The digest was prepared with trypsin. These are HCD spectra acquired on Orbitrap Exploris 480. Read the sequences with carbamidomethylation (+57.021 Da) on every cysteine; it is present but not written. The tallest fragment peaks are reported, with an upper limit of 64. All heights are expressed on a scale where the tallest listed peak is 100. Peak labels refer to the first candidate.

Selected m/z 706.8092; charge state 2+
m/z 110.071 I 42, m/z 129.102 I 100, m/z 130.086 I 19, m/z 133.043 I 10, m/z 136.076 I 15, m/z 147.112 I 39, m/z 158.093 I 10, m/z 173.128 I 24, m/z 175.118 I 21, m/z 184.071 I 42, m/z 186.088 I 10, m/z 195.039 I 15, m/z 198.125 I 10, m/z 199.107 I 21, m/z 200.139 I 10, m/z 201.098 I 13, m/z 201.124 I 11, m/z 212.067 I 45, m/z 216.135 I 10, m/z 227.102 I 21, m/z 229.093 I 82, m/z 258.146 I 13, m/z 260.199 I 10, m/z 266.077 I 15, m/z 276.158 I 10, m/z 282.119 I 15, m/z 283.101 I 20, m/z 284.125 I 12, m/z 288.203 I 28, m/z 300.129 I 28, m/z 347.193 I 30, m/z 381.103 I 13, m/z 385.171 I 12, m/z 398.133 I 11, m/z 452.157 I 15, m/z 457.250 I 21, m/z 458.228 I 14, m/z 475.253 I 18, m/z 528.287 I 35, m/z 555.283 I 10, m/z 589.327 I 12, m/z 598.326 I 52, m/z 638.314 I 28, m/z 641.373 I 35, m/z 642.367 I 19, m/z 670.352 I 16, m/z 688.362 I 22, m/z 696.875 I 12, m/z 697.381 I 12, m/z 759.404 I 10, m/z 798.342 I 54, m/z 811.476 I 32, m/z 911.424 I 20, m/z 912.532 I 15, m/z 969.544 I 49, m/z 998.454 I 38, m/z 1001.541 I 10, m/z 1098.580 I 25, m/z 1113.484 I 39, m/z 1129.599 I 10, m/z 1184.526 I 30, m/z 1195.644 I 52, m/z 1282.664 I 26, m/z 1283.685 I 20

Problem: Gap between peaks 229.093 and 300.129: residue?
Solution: The interval measures 71.036 and matches alanine (A), residue mass 71.037.

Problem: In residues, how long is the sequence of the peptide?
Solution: 12 amino acid residues.

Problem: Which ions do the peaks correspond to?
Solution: 129.10 y1-H2O; 130.09 y1-NH3; 133.04 Imm-C(cam); 136.08 Imm-Y; 147.11 y1; 201.10 a2; 212.07 b2-NH3; 229.09 b2; 258.15 y2-H2O; 276.16 y2; 282.12 b3-H2O; 283.10 b3-NH3; 300.13 b3; 347.19 y3; 398.13 b4-NH3; 452.16 internal-CYQ; 458.23 y4-NH3; 475.25 y4; 638.31 y5; 798.34 y6; 911.42 y7; 998.45 y8; 1113.48 y9; 1184.53 y10

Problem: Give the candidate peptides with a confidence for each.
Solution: NNADSLCYQAEK (confident, 99%)
Likely interfering peptide: KSPEGTGIIAGGPAR/2 at m/z 705.89, with 175.12 y1; 216.14 b2; 457.25 y5; 528.29 y6; 641.37 y7; 811.48 y9; 969.54 y11; 1195.64 y13; 1282.66 y14